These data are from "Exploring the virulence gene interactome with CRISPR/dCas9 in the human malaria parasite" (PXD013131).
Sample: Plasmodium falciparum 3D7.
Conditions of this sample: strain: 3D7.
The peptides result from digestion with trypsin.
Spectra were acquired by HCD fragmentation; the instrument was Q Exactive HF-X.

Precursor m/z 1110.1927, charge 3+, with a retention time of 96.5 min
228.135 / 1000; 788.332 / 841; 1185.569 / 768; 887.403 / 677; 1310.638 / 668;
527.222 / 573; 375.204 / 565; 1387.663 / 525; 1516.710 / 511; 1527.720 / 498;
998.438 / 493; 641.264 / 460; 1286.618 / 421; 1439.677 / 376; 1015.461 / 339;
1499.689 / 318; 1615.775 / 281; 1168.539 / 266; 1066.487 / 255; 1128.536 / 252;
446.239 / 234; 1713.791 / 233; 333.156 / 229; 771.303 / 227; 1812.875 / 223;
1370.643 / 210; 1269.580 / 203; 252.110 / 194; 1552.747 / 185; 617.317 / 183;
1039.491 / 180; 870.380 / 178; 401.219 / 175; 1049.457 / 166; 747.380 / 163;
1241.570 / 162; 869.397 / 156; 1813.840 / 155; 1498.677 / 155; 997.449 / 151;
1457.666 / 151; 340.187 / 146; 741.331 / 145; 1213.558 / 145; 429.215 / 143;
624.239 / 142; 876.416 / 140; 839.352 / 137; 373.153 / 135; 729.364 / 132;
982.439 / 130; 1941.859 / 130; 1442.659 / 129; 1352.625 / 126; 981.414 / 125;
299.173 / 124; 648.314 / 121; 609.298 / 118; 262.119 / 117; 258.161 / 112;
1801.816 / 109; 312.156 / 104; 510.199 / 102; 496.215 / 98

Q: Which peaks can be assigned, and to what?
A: 228.14: b2+; 252.11: NH internal; 262.12: NF internal; 299.17: GLQ internal; 333.16: NFA internal; 373.15: DAW internal; 375.20: b3+; 429.22: b4-NH3+; 446.24: b4+; 510.20: y4-NH3+; 527.22: y4+; 609.30: b5+; 624.24: y5-NH3+; 641.26: y5+; 771.30: y6-NH3+; 788.33: y6+; 869.40: y7-H2O+; 870.38: y7-NH3+; 887.40: y7+; 997.45: y8-H2O+; 998.44: y8-NH3+; 1015.46: y8+; 1049.46: b9-NH3+; 1066.49: b9+; 1128.54: y9+; 1168.54: y10-NH3+; 1185.57: y10+; 1213.56: b10+; 1269.58: y11-NH3+; 1286.62: y11+; 1370.64: y12-NH3+; 1387.66: y12+; 1498.68: y13-H2O+; 1499.69: y13-NH3+; 1516.71: y13+; 1527.72: b13+; 1615.78: y14+; 1713.79: b14+; 1812.88: b15+

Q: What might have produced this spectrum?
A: LNFAYDENVFKDAWVETTGLQVFNHNEQ 99%

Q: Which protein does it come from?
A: DNA/RNA-binding protein ALBA4 (ALBA4, A0A5K1K8Y8), residues 345 to 372.

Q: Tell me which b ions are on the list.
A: b2, b3, b4, b5, b9, b10, b13, b14 and b15.

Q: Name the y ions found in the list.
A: y4, y5, y6, y7, y8, y9, y10, y11, y12, y13 and y14.